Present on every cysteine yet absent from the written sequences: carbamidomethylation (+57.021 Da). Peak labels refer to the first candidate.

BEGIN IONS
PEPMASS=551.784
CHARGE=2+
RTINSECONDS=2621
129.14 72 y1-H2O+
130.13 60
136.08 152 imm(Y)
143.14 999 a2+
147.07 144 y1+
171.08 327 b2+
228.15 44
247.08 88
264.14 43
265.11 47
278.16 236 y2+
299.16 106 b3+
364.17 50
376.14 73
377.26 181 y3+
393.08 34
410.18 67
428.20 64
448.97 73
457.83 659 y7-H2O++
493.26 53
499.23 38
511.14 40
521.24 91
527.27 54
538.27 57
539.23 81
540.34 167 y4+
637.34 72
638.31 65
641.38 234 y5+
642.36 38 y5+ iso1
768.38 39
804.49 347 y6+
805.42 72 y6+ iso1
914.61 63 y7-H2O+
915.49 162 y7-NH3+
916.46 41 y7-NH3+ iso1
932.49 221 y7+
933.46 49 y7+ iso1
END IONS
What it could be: {"AVQYTYVMK": "99%"}
Modifications: none
Chemical formula: C51H79N11O14S
Calculated mass: 1101.5529 Da
Intensity explained: 78%
Cleavages seen: 7 of 8
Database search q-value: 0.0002
Residues the ladder does not order: A1-V2

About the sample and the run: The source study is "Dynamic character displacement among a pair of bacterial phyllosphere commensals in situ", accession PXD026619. Species listed for the study: Rhizobium sp. Leaf68 and Sphingomonas sp. Leaf257. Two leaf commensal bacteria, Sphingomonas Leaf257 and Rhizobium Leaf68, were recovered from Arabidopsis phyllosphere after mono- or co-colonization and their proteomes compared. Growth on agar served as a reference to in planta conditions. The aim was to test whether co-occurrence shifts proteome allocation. Digestion enzyme: trypsin. Instrument: Orbitrap Fusion, HCD. Low-resolution MS/MS; allow 0.5 m/z on fragment masses.